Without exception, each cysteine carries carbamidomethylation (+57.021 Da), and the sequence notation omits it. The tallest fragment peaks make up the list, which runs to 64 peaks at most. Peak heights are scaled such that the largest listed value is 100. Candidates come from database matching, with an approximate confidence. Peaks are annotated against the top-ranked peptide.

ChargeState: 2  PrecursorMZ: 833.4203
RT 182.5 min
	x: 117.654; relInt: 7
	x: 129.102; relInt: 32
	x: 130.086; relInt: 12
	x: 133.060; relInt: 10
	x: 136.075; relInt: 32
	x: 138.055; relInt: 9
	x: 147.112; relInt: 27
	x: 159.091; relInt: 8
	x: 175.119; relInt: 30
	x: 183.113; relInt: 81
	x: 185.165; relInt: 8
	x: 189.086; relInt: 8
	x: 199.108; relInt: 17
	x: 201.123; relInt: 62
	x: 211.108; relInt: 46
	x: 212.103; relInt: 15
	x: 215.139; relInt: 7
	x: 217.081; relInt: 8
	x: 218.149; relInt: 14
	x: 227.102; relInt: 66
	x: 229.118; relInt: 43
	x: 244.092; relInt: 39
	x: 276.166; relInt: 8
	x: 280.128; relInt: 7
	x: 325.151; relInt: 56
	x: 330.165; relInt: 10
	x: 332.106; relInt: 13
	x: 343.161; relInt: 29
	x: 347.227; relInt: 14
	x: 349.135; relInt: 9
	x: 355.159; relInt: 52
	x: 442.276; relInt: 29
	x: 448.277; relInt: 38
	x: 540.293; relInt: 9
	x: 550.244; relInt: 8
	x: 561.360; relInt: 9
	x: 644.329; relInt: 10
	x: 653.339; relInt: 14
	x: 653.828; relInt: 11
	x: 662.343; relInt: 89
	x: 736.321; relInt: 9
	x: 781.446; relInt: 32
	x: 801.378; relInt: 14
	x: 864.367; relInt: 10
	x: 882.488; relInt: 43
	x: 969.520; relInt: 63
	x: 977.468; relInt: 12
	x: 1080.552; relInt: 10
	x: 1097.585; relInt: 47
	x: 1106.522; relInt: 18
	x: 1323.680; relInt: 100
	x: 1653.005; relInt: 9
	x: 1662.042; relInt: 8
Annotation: y1 at 147.112; y3 at 347.227; y4 at 448.277; y5 at 561.360; y7 at 781.446; y8 at 882.488; y9 at 969.520; y10 at 1097.585; y12 at 1323.680; y12^2 at 662.343; b2 at 229.118; b3 at 343.161; y1-H2O at 129.102; y1-NH3 at 130.086; y10-NH3 at 1080.552; y10-H2O^2 at 540.293; y12-H2O^2 at 653.339; y12-NH3^2 at 653.828; b2-H2O at 211.108; b3-H2O at 325.151; a2 at 201.123; ST internal at 189.086; PE-CO internal at 199.108; NP internal at 212.103; LT internal at 215.139; PE internal at 227.102; PEQ internal at 355.159; imm Y at 136.075
Candidate: EVNPEQSTGYLTSLK
P(correct): 99%
Modified residues: none
Explained intensity: 72%
Bond coverage: 10 of 14
Neutral mass: 1664.826 Da
Order taken from the database: E1-V2, P4-E5, G9-Y10, S13-L14

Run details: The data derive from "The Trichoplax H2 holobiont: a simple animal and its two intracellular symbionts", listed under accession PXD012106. Sample from Trichoplax sp. H2. The proteins underwent trypsin digestion. Mass spectrometer Q Exactive, fragmentation HCD.